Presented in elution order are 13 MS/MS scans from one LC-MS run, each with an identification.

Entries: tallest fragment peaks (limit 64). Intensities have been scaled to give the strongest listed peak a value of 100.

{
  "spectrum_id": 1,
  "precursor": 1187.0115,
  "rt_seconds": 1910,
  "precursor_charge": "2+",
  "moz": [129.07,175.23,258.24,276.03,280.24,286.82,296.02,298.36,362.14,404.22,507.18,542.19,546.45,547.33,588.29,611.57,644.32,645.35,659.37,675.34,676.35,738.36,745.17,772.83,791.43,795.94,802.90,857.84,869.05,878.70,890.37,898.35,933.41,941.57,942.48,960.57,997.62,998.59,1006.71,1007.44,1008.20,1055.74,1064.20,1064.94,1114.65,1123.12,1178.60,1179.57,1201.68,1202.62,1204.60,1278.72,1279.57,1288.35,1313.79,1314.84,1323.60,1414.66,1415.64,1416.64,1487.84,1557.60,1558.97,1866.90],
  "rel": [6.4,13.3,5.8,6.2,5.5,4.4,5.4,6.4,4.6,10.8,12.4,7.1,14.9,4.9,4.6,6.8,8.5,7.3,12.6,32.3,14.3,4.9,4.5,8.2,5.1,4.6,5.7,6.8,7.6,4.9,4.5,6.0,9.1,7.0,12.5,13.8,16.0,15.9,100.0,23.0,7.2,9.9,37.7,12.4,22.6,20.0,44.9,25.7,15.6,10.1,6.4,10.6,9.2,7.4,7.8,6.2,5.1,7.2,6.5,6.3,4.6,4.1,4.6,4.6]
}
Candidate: MDDPTVNWSNERYEECKEK (confidence 90%)
Ion assignments:
y1-H2O 129.07
y2-H2O 258.24
y2 276.03
b3 362.14
y3 404.22
y4 507.18
b5-H2O 542.19
b6 659.37
a7 745.17
y13++ 857.84
y14-H2O++ 898.35
b8-NH3 942.48
y16-H2O++ 997.62
y16++ 1006.71
y17++ 1064.20
y11 1414.66
y11 isotope 1415.64
b15 1866.90

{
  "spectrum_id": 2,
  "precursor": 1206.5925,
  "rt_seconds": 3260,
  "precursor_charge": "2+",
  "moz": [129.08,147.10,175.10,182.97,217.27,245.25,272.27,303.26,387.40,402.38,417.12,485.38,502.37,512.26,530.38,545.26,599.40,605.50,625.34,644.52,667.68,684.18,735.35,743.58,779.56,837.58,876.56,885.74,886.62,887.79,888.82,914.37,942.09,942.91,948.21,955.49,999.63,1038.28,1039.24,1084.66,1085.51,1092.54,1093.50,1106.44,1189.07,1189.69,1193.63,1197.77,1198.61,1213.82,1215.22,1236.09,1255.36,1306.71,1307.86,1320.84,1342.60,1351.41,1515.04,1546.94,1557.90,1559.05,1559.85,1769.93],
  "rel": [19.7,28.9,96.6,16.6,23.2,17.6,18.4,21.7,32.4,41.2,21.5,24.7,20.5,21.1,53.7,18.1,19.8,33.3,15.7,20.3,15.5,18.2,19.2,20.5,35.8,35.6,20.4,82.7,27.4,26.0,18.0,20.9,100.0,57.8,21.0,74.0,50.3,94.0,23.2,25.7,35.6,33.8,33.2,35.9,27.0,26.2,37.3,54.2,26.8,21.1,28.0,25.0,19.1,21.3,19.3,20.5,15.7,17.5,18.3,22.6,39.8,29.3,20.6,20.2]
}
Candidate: IMGLDLPDGGHLTHGYMSDVKR (confidence 99%)
Ion assignments:
y1 175.10
a2 217.27
b2 245.25
y2 303.26
y3 402.38
a5 502.37
b5-H2O 512.26
b5 530.38
b6-H2O 625.34
y6 735.35
y14++ 779.56
y16-H2O++ 876.56
y16++ 885.74
y17++ 942.09
y8 955.49
y18++ 999.63
y20++ 1084.66
y9 1092.54
b11 1106.44
y10 1193.63
parent-H2O++ 1197.77
y11 1306.71
y11 isotope 1307.86
b13 1320.84
y14 1557.90
y14 isotope 1559.05
y16 1769.93

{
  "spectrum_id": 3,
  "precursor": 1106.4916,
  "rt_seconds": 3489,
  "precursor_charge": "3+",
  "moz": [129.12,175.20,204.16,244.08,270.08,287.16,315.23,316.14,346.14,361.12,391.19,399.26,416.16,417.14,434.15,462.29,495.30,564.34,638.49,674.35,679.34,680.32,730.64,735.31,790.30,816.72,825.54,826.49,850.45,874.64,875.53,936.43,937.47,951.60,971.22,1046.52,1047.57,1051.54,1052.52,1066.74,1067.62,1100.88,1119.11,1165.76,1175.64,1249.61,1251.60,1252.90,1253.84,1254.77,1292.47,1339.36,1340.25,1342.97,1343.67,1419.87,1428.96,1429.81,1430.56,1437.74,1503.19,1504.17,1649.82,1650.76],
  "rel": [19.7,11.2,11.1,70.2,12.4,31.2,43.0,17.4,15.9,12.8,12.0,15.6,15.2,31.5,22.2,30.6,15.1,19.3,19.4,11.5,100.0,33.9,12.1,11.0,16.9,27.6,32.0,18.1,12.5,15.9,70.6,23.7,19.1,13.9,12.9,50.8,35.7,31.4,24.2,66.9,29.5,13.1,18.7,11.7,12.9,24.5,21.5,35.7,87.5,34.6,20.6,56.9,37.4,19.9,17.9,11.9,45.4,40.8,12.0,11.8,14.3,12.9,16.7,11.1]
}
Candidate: AGDAFGDTSFLNSKAGEPDGESLDEQPSSSSSK (confidence 90%)
Ion assignments:
b2 129.12
b3 244.08
a4 287.16
b4 315.23
y4-NH3 391.19
b5 462.29
y5 495.30
y6-H2O 564.34
y7 679.34
y7 isotope 680.32
b8 735.31
y16++ 825.54
b18-H2O++ 874.64
y9 936.43
y10 1051.54
y10 isotope 1052.52
parent-H2O+++ 1100.88
y12 1251.60
y25++ 1292.47
y26++ 1342.97
y28-H2O++ 1419.87
y28++ 1428.96
y14 1437.74
y16 1649.82
y16 isotope 1650.76

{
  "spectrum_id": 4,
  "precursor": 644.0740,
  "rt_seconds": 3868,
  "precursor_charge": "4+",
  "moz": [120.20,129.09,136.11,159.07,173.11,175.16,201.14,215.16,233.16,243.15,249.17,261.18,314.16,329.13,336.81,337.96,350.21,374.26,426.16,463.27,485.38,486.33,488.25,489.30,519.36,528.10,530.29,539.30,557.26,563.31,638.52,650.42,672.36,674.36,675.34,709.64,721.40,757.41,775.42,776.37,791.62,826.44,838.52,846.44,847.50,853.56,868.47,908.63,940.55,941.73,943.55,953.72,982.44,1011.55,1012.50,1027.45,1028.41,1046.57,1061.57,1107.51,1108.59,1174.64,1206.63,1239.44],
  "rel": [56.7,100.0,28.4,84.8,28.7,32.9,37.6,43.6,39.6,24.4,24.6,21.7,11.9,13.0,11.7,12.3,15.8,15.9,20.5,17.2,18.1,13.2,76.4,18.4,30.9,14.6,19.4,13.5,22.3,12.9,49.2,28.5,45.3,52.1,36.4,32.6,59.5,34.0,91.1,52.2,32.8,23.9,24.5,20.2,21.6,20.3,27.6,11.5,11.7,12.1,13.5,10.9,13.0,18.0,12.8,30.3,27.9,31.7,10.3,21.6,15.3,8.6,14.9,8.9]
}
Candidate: KYNIMAFNAADKVNFATWNQAR (confidence 99%)
Ion assignments:
imm(F) 120.20
imm(Y) 136.11
imm(W) 159.07
y1 175.16
y5++ 337.96
y3 374.26
y4 488.25
y4 isotope 489.30
b4 519.36
b5 650.42
y5 674.36
b6 721.40
y6-H2O 757.41
y6 775.42
y6 isotope 776.37
y7 846.44
y15++ 853.56
b7 868.47
b17-H2O++ 941.73
b8 982.44
y9 1107.51
y9 isotope 1108.59
y10 1206.63

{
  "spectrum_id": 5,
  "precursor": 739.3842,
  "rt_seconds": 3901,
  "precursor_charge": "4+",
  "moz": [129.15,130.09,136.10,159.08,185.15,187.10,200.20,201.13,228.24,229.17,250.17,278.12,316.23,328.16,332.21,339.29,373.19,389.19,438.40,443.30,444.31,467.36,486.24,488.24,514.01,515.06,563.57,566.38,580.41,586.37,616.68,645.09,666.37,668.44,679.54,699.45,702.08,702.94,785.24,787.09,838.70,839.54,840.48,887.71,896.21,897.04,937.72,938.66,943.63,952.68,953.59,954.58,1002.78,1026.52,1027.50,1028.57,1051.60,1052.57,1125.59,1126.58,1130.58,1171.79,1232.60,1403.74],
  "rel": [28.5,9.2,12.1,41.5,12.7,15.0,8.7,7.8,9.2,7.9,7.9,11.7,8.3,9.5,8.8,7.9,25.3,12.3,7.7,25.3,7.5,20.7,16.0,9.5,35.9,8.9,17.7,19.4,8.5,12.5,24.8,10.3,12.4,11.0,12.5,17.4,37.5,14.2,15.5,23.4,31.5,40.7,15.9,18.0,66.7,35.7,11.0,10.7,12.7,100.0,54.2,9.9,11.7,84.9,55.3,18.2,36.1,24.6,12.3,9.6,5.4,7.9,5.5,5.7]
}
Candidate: GEWIKPGAIVIDCGINYVPDDKKPNGR (confidence 90%)
Ion assignments:
imm(Y) 136.10
imm(W) 159.08
b2 187.10
y3-H2O 328.16
b3 373.19
y4 443.30
y4 isotope 444.31
b4 486.24
y9++ 514.01
y10++ 563.57
a5 586.37
y11++ 645.09
y18+++ 668.44
y6 699.45
y12++ 702.08
y14++ 787.09
y15++ 838.70
b8 839.54
b8 isotope 840.48
y16++ 896.21
y17-H2O++ 943.63
y17++ 952.68
y9 1026.52
y9 isotope 1027.50
b10 1051.60
b10 isotope 1052.57
y10 1125.59
y10 isotope 1126.58

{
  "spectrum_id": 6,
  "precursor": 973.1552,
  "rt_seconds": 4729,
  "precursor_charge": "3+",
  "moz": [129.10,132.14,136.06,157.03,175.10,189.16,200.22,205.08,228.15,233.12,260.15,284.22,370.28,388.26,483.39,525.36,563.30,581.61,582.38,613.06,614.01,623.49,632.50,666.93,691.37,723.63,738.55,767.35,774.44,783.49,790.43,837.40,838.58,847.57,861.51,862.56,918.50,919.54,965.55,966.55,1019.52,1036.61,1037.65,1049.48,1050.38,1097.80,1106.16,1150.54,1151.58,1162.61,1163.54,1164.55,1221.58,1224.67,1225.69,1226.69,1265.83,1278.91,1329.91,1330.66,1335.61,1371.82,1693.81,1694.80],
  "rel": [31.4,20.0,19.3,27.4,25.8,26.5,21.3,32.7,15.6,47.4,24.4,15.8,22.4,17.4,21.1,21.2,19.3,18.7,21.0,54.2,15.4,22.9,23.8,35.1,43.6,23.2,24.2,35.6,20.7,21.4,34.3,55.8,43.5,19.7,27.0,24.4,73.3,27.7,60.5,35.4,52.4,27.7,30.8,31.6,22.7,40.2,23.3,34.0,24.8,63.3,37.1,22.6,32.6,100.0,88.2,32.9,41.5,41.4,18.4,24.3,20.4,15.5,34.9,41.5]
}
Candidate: SGRFSCEPAGGLTSLTEPPKGPGFGVQAGL (confidence 90%)
Ion assignments:
y1 132.14
y2 189.16
y3 260.15
b3-NH3 284.22
y4-H2O 370.28
y4 388.26
b11++ 525.36
y13++ 613.06
b13-H2O++ 623.49
b13++ 632.50
y7 691.37
b7 767.35
b17++ 847.57
b11 1049.48
b11 isotope 1050.38
b12 1162.61
b12 isotope 1163.54
y13 1224.67
y13 isotope 1225.69
b26++ 1265.83
b27++ 1329.91
b17 1693.81
b17 isotope 1694.80

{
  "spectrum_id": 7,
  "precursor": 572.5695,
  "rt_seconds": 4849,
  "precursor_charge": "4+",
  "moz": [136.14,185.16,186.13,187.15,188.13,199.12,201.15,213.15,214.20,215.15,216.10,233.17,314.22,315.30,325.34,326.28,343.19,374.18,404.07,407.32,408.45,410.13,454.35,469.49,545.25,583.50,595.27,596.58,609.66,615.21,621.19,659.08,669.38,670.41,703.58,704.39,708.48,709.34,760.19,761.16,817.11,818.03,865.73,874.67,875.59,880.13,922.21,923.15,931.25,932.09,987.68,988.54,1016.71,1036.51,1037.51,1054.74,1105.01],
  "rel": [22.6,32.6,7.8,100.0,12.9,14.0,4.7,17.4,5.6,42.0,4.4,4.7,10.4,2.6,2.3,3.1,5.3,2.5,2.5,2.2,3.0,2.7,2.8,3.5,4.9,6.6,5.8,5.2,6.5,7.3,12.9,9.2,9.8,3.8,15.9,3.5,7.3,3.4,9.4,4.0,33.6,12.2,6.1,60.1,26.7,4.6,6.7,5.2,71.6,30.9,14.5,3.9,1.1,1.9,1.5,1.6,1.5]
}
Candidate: TLVLLDNLNVRETHSLFFR (confidence 99%)
Ion assignments:
a2 187.15
b2 215.15
b3 314.22
y7++ 454.35
y15+++ 621.19
y16+++ 659.08
y5 669.38
y5 isotope 670.41
y11++ 703.58
y12++ 760.19
y13++ 817.11
y14++ 874.67
y15++ 931.25
y16++ 987.68
y8 1036.51
y8 isotope 1037.51

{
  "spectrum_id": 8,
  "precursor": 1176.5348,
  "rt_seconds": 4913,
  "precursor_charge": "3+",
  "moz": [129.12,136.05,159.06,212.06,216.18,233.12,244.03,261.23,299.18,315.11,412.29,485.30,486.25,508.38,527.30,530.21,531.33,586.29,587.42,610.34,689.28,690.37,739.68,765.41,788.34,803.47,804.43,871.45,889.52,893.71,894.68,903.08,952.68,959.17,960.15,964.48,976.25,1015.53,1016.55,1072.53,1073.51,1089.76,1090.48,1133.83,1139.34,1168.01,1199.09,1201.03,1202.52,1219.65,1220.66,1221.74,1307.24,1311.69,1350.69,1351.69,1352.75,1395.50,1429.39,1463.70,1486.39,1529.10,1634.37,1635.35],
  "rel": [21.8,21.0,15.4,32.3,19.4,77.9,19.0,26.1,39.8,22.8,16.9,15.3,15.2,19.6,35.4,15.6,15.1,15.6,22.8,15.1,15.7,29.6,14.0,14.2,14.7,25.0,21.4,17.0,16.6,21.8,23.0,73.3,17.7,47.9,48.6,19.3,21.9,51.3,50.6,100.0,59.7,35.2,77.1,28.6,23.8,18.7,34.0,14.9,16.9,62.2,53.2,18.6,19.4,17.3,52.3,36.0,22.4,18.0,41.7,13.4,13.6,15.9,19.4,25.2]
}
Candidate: LFPNSLDQTDMHGDSEYNIMFGPDICGPGTKK (confidence 90%)
Ion assignments:
y1-H2O 129.12
imm(Y) 136.05
a2 233.12
b2 261.23
y10++ 508.38
y5 530.21
y6 587.42
y12++ 610.34
y7 690.37
y8 803.47
b16++ 894.68
b17++ 976.25
y10 1015.53
y11 1072.53
y11 isotope 1073.51
b19++ 1089.76
y21++ 1133.83
y22++ 1199.09
y12-NH3 1202.52
y12 1219.65
y12 isotope 1220.66
y24++ 1307.24
y13 1350.69
y13 isotope 1351.69
y14 1463.70
y28++ 1529.10
y30++ 1634.37

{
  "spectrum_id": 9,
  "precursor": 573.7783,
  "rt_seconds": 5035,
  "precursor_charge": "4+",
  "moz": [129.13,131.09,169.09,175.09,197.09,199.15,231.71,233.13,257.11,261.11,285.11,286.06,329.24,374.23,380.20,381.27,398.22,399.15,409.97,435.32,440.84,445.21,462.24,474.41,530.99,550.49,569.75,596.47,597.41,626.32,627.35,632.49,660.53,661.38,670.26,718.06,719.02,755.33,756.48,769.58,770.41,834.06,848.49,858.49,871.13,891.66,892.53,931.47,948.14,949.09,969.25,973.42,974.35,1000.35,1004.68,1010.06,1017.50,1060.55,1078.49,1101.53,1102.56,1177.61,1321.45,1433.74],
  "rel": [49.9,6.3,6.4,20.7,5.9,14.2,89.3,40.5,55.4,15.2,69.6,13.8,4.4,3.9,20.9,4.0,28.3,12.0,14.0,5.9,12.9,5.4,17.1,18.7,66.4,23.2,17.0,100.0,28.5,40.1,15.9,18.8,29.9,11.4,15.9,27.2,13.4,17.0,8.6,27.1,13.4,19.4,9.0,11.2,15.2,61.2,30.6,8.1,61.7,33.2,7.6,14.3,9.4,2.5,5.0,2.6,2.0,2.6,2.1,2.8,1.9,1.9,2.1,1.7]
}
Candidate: HFILDECDKMLEQLDMRR (confidence 90%)
Ion assignments:
y1 175.09
y3++ 231.71
a2 257.11
b2 285.11
b3-H2O 380.20
b3-H2O isotope 381.27
b3 398.22
y6++ 409.97
y10+++ 440.84
y3-NH3 445.21
y3 462.24
y7++ 474.41
y8++ 530.99
y9++ 596.47
b5 626.32
b5 isotope 627.35
y15+++ 632.49
y10++ 660.53
y16+++ 670.26
y11++ 718.06
b6 755.33
b6 isotope 756.48
y12++ 769.58
y13++ 834.06
b14++ or b7 858.49
y14++ 891.66
y15++ 948.14
b8 973.42
b8 isotope 974.35
y16++ 1004.68
y8 1060.55
y17++ 1078.49
b9 1101.53
b9 isotope 1102.56

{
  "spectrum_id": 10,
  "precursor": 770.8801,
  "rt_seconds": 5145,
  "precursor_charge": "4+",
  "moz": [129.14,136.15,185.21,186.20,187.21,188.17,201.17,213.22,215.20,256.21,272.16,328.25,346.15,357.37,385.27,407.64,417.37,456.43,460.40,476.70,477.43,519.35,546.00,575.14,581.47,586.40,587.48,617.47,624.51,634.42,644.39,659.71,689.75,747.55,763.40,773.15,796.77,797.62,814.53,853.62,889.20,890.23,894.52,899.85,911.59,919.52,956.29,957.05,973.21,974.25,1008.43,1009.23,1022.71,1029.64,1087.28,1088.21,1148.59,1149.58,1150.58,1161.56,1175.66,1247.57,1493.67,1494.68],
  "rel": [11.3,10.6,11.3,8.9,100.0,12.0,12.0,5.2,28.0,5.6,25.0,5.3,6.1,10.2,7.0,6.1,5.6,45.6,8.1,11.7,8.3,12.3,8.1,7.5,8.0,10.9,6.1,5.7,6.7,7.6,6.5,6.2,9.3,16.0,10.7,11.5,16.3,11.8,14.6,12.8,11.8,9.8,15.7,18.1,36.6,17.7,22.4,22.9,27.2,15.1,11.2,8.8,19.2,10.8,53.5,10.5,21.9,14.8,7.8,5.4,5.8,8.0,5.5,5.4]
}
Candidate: TLGLYGKDQQEAALVDMVNDGVEDLRCK (confidence 90%)
Ion assignments:
y1-H2O 129.14
imm(Y) 136.15
a2 187.21
b2 215.20
b3 272.16
b4 385.27
y8++ 460.40
y4 519.35
y11++ 624.51
y5 634.42
y18+++ 659.71
y13++ 747.55
y6 763.40
y14++ 796.77
y15++ 853.62
y16++ 889.20
y24+++ 899.85
y8 919.52
y26+++ 956.29
y10 1148.59
y10 isotope 1149.58
y11 1247.57
y13 1493.67
y13 isotope 1494.68

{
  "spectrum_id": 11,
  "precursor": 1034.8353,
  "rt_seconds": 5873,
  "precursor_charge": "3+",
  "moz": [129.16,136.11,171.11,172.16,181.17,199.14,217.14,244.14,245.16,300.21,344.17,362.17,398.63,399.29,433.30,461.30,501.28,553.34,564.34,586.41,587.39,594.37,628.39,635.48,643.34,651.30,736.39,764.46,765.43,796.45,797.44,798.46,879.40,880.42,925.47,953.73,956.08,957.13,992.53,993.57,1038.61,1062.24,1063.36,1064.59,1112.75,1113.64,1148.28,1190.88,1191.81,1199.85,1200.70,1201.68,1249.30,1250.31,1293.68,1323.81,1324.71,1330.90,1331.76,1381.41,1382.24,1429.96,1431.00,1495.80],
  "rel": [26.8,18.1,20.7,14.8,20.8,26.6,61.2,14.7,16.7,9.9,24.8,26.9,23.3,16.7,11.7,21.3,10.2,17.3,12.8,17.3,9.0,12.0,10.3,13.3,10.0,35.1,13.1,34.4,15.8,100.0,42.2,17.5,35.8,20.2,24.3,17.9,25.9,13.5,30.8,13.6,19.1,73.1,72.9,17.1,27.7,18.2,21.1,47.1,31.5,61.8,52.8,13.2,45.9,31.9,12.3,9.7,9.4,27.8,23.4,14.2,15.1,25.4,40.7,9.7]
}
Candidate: MLPTYVCATPDGTEKGDFLALDLGGTNFR (confidence 90%)
Ion assignments:
imm(Y) 136.11
a2 217.14
b2 245.16
y5 594.37
y6 651.30
y7 764.46
y7 isotope 765.43
y8 or b8 879.40
y27+++ 953.73
y18++ 956.08
y9 992.53
y9 isotope 993.57
y20++ 1062.24
y21++ or b21++ 1112.75
y22++ 1148.28
y23++ 1199.85
y24++ 1249.30
y12 1323.81
y12 isotope 1324.71
y25++ 1330.90
y26++ 1381.41
b27-H2O++ 1382.24
y27++ 1429.96
y14 1495.80

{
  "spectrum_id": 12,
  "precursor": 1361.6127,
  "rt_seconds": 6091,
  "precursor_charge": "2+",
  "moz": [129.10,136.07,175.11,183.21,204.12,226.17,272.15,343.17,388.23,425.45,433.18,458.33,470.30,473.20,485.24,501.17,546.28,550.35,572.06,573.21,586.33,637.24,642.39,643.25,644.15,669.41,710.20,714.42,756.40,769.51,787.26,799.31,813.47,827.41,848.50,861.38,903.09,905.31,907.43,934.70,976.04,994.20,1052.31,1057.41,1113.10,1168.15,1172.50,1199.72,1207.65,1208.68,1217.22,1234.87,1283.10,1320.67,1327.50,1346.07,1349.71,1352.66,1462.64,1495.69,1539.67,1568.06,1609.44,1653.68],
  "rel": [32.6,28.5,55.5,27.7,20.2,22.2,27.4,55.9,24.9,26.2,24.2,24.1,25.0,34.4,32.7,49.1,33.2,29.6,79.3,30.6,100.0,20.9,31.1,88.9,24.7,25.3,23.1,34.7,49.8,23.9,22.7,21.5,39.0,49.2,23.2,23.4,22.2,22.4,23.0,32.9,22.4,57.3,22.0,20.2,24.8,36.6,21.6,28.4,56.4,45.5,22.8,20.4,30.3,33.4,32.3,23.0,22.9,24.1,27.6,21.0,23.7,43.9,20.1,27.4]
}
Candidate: [+42.0106]-DDDIAALVVDNGSGMCKAGFAGDDAPR (confidence 90%)
Ion assignments:
y1 175.11
y2 272.15
y3 343.17
b3 388.23
y4 458.33
a4 473.20
b4 501.17
b5 572.06
b6 643.25
b6 isotope 644.15
b7 756.40
y17++ or a8 827.41
y8 848.50
y9 905.31
y19++ 934.70
y24++ 1168.15
y12 1207.65
y12 isotope 1208.68
y26++ 1283.10
b13 1327.50
parent-H2O++ 1352.66
y16 1539.67
y17 1653.68

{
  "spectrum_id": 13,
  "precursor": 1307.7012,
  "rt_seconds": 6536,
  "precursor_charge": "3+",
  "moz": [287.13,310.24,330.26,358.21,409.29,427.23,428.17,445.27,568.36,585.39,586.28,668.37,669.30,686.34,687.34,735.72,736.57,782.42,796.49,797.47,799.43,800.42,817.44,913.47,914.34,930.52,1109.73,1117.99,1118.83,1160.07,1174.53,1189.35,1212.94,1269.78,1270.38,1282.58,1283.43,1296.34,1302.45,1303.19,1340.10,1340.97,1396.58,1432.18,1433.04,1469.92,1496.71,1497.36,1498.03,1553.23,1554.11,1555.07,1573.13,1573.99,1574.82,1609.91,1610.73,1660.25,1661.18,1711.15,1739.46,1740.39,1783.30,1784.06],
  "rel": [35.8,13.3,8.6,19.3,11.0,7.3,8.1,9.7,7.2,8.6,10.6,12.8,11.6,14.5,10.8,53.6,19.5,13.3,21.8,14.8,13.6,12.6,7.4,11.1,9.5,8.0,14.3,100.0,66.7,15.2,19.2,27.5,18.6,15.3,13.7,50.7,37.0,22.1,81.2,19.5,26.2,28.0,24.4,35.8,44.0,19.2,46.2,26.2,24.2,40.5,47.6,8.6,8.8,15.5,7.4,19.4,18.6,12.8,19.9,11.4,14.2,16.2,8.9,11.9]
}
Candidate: DGNASGTTLLEALDCILPPTRPTDKPLRLPLQDVYK (confidence 90%)
Ion assignments:
b3 287.13
y2 310.24
b4 358.21
y3 409.29
b5-H2O 427.23
b5-NH3 428.17
b5 445.27
b7-NH3 586.28
b8-H2O 686.34
y12++ 735.72
b9-H2O 799.43
b9 817.44
b10-NH3 913.47
b10 930.52
b22-H2O++ 1109.73
y19++ 1117.99
b23-H2O++ or y31+++ 1160.07
y20++ 1174.53
y22++ 1282.58
y23++ 1340.10
y24++ 1396.58
y25++ 1432.18
y12 1469.92
y26++ 1496.71
y27++ 1553.23
y29++ 1660.25
y31++ 1739.46

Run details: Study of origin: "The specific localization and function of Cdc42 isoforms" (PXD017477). Taxon: Homo sapiens. The study asks whether the two splice isoforms of CDC42, the ubiquitous (CDC42u) and the brain isoform (CDC42b), bind different partners. GFP-tagged constitutively active forms of each isoform, and a GFP-only control, were expressed in HEK cells and pulled down with GFP-Trap beads. Co-precipitated proteins were identified by LC-MS/MS with 4 replicates per condition. Recorded for this sample: strain: HEK; material: cell lysate; extract: GFP-Trap immunoprecipitation, on-bead trypsin/LysC digest; time: 2 days after transfection. Protease: trypsin. Acquisition details: instrument Orbitrap Fusion, fragmentation HCD. Fragment tolerance: 0.5 m/z.